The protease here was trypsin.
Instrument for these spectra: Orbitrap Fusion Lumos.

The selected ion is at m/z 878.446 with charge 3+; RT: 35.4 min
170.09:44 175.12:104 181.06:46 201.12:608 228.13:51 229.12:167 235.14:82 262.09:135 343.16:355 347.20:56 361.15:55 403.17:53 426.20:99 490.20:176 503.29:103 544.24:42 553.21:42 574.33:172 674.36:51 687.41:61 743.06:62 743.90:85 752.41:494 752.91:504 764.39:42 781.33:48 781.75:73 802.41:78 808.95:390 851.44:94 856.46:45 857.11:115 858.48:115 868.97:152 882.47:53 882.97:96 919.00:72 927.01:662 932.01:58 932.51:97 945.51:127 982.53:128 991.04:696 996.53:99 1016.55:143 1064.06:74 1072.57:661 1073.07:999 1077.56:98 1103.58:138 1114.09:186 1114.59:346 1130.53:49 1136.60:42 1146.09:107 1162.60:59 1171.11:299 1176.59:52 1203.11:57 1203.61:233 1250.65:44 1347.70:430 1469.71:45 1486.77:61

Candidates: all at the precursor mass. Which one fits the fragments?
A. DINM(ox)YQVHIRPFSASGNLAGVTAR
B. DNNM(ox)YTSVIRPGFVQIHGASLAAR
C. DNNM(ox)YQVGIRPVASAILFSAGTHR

A; DINM(ox)YQVHIRPFSASGNLAGVTAR. For the b and y ions, the match counts are 24 for A, 1 for B and 2 for C.

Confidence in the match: 99%
Peaks accounted for:
m/z 1073.07: y20(2+)+i
m/z 991.04: y19(2+)
m/z 927.01: y18(2+)
m/z 1072.57: y20(2+)
m/z 201.12: a2
m/z 752.91: y15(2+)+i
m/z 752.41: y15(2+)
m/z 1347.70: y14
m/z 808.95: y16(2+)
m/z 343.16: b3
m/z 1114.59: y21-64(2+)+i
m/z 1171.11: y22-64(2+)
m/z 1114.09: y21-64(2+)
m/z 490.20: b4
m/z 574.33: y6
m/z 229.12: b2
m/z 868.97: y17-17(2+)
m/z 1016.55: y11
m/z 1103.58: y12
m/z 262.09: int. NM(ox)
m/z 982.53: y19-17(2+)
m/z 945.51: y10
m/z 857.11: prec-64(3+)
m/z 858.48: y9
m/z 1146.09: y21(2+)
m/z 175.12: y1
m/z 503.29: y5
m/z 426.20: b4-64
m/z 743.90: y15-17(2+)
m/z 802.41: y22(3+)
m/z 1064.06: y20-17(2+)
m/z 687.41: y7
m/z 1486.77: y15-17
m/z 1203.11: y22(2+)
m/z 347.20: y3
m/z 674.36: y14(2+)
m/z 228.13: int. IN
m/z 1130.53: b9
m/z 781.33: b6
m/z 1250.65: y13
m/z 553.21: int. NM(ox)YQ
m/z 764.39: y21(3+)